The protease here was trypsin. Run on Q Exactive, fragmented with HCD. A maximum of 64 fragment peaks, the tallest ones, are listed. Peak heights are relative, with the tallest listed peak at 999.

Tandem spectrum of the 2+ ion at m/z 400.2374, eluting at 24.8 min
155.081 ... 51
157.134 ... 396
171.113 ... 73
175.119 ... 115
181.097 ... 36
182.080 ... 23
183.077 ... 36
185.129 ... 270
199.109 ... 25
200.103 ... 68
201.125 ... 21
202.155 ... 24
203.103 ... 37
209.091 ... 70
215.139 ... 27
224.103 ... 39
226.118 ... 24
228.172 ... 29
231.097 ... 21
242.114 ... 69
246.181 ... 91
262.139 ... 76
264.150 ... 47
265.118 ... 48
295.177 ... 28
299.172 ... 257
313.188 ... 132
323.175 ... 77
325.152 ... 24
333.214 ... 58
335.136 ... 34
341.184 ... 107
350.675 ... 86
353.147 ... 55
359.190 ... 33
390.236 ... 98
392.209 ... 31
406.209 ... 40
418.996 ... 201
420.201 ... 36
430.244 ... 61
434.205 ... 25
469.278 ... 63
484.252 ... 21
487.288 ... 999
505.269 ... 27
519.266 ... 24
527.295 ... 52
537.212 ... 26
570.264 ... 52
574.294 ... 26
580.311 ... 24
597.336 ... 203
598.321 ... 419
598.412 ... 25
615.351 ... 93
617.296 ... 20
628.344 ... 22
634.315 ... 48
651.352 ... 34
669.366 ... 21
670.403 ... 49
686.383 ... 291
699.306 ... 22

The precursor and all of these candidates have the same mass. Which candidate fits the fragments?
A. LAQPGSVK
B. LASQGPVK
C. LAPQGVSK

A - LAQPGSVK.

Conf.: secure
Marked peaks:
- 246.181: y2
- 333.214: y3
- 390.236: y4
- 487.288: y5
- 615.351: y6
- 686.383: y7
- 185.129: b2
- 313.188: b3
- 228.172: y2-H2O
- 469.278: y5-H2O
- 597.336: y6-H2O
- 598.321: y6-NH3
- 299.172: y6-H2O++
- 295.177: b3-H2O
- 157.134: a2
- 155.081: int. PG
- 200.103: int. AQ
- 224.103: int. PGS-H2O
- 226.118: int. QP
- 242.114: int. PGS
- 341.184: int. PGSV